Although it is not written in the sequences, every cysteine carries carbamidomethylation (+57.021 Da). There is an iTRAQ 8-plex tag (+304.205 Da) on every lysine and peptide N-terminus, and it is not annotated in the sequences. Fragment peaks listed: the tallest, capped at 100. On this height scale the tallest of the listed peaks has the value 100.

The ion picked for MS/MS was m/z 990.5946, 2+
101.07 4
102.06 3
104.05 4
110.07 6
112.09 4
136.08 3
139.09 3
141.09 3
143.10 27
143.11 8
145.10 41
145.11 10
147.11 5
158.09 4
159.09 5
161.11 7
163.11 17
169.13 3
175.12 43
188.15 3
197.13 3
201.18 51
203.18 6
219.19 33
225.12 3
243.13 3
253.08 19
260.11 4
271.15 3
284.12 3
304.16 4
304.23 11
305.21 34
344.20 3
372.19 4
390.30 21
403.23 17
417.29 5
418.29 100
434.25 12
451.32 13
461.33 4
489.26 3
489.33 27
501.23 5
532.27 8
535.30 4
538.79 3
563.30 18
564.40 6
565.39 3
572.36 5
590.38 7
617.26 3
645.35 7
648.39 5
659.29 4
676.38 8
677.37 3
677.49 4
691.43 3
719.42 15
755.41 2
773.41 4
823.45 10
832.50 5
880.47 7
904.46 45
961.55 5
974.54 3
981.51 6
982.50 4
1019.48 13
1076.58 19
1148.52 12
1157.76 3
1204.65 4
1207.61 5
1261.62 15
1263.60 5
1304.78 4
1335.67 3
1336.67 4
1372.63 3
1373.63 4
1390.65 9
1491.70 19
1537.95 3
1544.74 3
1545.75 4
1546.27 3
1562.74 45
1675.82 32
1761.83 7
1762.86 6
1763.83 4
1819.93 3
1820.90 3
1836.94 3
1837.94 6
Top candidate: EEIFGPVQVILK
Confidence: very likely
Close rivals: none in contention
Formula: C79[13C]14H154N20[15N]2O24; Monoisotopic mass: 1979.1917 Da; Precursor error: -8.6 ppm; Intensity explained: 15%; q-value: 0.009; From protein: Retinal dehydrogenase 1 (C7M84_018792, A0A423SGM7); Protein positions: 433-444; Taxon: Penaeus vannamei; Neutral mass: 1979.175 Da; Order not shown by the fragments: P6-V7
Labelled peaks: {"101.07": "immonium Q", "102.06": "immonium E", "305.21": "intact tag", "434.25": "b1", "451.32": "y1", "535.30": "a2", "563.30": "b2", "564.40": "y2", "648.39": "a3", "676.38": "b3", "677.49": "y3", "823.45": "b4", "880.47": "b5", "1076.58": "b7", "1157.76": "y8", "1204.65": "b8"}
Apparently also in the isolation window: IATELEDMQIEVER, 2+, precursor 990.52. Ions: y1 175.12, y2 304.16, y3 403.23, b2 489.33, y4 532.27, b3 590.38, y5 645.35, b4 719.42, y6 773.41, y7 904.46, b6 961.55, y8 1019.48, y9 1148.52, b9 1335.67, y11 1390.65, y12 1491.70, y13 1562.74

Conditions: Organism: Penaeus vannamei. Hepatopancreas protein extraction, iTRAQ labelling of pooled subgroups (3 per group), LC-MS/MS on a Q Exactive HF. Sample conditions: material: hepatopancreas; treatment: white spot syndrome virus infection; time: 12 h post infection. The proteins underwent trypsin digestion. Instrument for these spectra: Q Exactive HF.